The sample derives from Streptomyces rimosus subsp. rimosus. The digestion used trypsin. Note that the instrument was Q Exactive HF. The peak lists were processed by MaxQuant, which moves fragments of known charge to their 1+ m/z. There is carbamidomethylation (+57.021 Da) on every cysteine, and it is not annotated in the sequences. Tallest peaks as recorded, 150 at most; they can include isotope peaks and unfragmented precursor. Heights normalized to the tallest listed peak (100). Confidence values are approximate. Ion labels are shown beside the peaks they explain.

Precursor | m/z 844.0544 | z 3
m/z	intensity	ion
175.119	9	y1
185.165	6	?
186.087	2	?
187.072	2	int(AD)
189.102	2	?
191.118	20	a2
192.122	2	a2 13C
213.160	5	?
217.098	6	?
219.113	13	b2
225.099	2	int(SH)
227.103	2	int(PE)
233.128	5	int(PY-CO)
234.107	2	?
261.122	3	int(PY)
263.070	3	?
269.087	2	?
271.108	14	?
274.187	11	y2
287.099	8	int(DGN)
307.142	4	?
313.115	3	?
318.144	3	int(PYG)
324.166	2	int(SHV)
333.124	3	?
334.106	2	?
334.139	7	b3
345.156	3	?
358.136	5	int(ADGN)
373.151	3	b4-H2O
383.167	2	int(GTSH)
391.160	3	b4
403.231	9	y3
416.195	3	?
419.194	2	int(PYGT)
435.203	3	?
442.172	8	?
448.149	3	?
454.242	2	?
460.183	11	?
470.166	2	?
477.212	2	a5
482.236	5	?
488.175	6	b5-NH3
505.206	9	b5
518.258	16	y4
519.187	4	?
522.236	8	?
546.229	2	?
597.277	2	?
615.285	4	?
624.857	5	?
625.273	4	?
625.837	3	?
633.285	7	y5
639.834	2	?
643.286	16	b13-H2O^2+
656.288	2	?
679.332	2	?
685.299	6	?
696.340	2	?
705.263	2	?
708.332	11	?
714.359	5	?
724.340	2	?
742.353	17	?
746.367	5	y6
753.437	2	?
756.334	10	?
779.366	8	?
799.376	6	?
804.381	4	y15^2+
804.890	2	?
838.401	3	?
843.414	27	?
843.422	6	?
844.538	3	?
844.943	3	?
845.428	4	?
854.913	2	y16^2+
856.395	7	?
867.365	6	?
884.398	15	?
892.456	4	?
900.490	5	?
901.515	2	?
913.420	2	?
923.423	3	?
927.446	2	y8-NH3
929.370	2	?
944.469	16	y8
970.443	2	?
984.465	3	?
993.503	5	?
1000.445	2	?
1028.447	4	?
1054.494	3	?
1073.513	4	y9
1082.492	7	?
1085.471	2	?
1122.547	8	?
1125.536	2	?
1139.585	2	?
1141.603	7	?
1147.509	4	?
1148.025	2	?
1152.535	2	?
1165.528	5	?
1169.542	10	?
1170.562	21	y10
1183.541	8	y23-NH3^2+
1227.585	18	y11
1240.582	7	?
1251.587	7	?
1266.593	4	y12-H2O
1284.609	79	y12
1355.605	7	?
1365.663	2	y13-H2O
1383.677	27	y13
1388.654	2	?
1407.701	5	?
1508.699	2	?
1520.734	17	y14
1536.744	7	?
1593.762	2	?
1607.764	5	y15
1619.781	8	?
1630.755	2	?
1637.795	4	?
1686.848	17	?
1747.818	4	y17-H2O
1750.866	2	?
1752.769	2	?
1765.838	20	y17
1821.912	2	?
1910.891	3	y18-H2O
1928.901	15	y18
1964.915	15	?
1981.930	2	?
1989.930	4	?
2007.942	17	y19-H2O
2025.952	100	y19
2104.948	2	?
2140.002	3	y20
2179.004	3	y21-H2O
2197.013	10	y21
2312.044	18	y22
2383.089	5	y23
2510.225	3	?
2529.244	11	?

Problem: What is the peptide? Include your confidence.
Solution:
1) FADGNPYGTSHVGGPETPLDDEVR - near certain

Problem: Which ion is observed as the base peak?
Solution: The ion y19 gives the peak at m/z 2025.952; it corresponds to the last 19 residues (PYGTSHVGGPETPLDDEVR), charge 1+.

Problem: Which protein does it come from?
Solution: NAD(P)H dehydrogenase (Quinone) (SRIMR7_17385, A0ABY3Z0U8), residues 172 to 195.